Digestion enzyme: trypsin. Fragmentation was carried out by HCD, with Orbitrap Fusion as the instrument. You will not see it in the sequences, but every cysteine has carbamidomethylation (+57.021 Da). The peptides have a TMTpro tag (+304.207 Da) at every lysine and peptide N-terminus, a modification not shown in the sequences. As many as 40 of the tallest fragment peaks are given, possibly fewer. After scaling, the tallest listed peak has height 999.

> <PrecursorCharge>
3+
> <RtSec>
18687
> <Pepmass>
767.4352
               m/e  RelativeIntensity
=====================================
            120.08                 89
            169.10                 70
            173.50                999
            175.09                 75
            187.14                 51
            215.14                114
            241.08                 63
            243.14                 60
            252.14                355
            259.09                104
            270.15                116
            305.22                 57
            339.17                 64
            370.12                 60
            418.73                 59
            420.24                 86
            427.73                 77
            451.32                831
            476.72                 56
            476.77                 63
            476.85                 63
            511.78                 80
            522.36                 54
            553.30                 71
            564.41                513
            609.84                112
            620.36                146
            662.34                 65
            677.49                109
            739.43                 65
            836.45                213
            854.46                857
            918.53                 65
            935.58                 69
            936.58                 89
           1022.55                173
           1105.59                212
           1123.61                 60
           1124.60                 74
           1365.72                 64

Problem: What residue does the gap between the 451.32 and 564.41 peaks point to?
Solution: Peak-to-peak difference 113.09; matches leucine or isoleucine (L/I), residue mass 113.08.

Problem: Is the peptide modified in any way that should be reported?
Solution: No, none.

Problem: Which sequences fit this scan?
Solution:
1) DVTFSPATIEEELIK (confidence 99%)

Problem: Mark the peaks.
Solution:
120.08: F immonium
169.10: PA internal
187.14: TI-CO internal
215.14: TI internal
241.08: EE-H2O internal
243.14: IE internal
252.14: PAT-H2O internal
259.09: EE internal
270.15: PAT internal
305.22: intact tag
420.24: b1
451.32: y1
564.41: y2
620.36: b3
677.49: y3
836.45: b5-H2O
854.46: b5
935.58: y5
1022.55: b7
1105.59: b8-H2O
1123.61: b8
1124.60: b8 M+1
1365.72: b10

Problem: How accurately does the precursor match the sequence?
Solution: m/z (calc) = 767.4342; error = +1.3 ppm.

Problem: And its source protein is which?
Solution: Mesencephalic astrocyte-derived neurotrophic factor (Manf, Q9CXI5), residues 45 to 59.